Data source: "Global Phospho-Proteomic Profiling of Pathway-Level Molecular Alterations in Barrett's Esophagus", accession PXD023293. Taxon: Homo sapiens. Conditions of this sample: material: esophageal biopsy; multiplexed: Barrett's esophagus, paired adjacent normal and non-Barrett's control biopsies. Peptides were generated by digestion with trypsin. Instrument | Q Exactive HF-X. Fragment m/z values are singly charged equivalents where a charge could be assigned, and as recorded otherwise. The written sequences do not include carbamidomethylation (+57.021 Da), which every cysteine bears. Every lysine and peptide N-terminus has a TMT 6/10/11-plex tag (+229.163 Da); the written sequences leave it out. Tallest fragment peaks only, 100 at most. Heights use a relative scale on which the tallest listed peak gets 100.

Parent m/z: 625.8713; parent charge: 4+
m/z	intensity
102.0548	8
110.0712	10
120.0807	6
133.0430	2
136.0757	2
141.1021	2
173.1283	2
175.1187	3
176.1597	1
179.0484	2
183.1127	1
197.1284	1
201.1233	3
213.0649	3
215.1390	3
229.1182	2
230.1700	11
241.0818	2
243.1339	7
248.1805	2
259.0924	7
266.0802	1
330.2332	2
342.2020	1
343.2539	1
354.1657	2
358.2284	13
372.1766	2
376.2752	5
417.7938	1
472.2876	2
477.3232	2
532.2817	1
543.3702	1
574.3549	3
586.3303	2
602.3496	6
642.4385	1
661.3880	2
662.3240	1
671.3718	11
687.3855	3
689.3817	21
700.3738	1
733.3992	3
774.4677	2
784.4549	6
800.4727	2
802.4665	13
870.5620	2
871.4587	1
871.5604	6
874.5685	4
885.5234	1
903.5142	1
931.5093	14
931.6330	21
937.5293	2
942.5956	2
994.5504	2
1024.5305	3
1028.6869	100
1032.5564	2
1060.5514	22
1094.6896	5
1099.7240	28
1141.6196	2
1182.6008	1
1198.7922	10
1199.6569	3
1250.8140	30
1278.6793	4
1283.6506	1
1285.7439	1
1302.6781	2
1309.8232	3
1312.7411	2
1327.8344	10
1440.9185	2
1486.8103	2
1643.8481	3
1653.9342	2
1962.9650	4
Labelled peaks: 376.2752 -> y1, 477.3232 -> y2, 417.7938 -> y3^2, 931.6330 -> y4, 1028.6869 -> y5, 1099.7240 -> y6, 1198.7922 -> y7, 1327.8344 -> y8, 1440.9185 -> y9, 358.2284 -> b1, 602.3496 -> b3, 689.3817 -> b4, 802.4665 -> b5, 931.5093 -> b6, 1060.5514 -> b7, 1302.6781 -> b9, 1309.8232 -> y8-H2O, 671.3718 -> b4-H2O, 784.4549 -> b5-H2O, 330.2332 -> a1, 574.3549 -> a3, 661.3880 -> a4, 774.4677 -> a5, 903.5142 -> a6, 1032.5564 -> a7, 173.1283 -> int SI-CO, 183.1127 -> int SI-H2O, 201.1233 -> int SI, 215.1390 -> int IE-CO, 229.1182 -> int EV, 241.0818 -> int EE-H2O, 243.1339 -> int IE, 259.0924 -> int EE, 342.2020 -> int IEV, 354.1657 -> int IEE-H2O, 372.1766 -> int IEE, 102.0548 -> E immonium, 120.0807 -> F immonium, 230.1700 -> cleaved tag
Match: QPFSIEEIEVAPPKTK (0.99)
PTMs: only the fixed ones | Formula: C107[13C]12H193N22[15N]3O32 | Precursor mass error: +0.2 ppm | Backbone bonds with an ion: 14 of 15 | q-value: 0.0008 | Organism: Homo sapiens | Observed mass: 2499.456 Da